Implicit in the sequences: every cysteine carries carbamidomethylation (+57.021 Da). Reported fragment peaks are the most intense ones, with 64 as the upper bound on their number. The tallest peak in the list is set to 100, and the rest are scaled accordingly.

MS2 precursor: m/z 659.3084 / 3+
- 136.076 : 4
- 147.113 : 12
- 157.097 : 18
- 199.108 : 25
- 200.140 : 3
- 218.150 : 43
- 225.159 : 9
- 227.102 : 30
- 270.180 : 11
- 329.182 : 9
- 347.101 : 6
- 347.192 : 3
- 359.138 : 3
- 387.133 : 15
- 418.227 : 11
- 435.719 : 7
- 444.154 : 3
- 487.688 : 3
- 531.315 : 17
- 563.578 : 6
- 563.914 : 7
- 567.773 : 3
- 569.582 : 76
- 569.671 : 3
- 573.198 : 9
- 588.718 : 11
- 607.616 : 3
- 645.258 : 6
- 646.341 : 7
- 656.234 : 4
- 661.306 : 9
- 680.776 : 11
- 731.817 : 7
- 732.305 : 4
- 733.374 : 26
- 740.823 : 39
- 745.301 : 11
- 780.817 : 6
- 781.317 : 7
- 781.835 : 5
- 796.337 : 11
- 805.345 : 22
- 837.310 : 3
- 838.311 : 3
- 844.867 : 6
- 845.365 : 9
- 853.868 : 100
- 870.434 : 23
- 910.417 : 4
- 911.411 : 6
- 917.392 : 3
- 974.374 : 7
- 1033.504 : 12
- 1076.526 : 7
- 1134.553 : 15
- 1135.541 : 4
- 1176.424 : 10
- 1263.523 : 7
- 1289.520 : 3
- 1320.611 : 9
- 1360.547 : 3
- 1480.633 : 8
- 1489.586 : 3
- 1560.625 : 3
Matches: {"GVIPECGETYHSDLAEAK": "99%"}
Modified residues: only the fixed ones; Calculated monoisotopic mass: 1974.8993 Da; Precursor mass error: +2.1 ppm; Explained intensity: 79%; Bonds covered: 15 of 17; From protein: Ras GTPase-activating-like protein IQGAP1 (IQGAP1, P46940); Taxon: Homo sapiens; Residues the ladder does not order: G1-V2, G7-E8
Explained peaks: 136.08 [imm. Y], 147.11 [y1], 157.10 [b2], 199.11 [internal PE-CO], 200.14 [y2-H2O], 218.15 [y2], 227.10 [internal PE], 270.18 [b3], 329.18 [y3-H2O], 347.10 [internal ECG], 347.19 [y3], 387.13 [internal PEC], 418.23 [y4], 435.72 [y8++], 444.15 [internal PECG], 531.32 [y5], 567.77 [y10++], 569.58 [y15+++], 573.20 [internal PECGE], 646.34 [y6], 731.82 [y13-H2O++], 732.31 [y13-NH3++], 733.37 [y7], 740.82 [y13++], 796.34 [y14-H2O++], 805.35 [y14++], 844.87 [y15-H2O++], 845.37 [y15-NH3++], 853.87 [y15++], 870.43 [y8], 910.42 [y16++], 1033.50 [y9], 1134.55 [y10], 1320.61 [y12], 1480.63 [y13]

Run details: Source species: Homo sapiens. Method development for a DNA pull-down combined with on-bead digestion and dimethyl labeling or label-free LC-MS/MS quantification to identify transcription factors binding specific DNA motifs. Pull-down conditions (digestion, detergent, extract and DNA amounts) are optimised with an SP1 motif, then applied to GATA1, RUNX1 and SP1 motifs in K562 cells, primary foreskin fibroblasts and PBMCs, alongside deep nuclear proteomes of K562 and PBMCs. Sample details: material: peripheral blood mononuclear cell nuclear extract; treatment: none (nuclear proteome); extract: nuclear extract, FASP digest; method: label-free, SAX fractionation; fraction: SAX pH 8. The fragmentation method was HCD.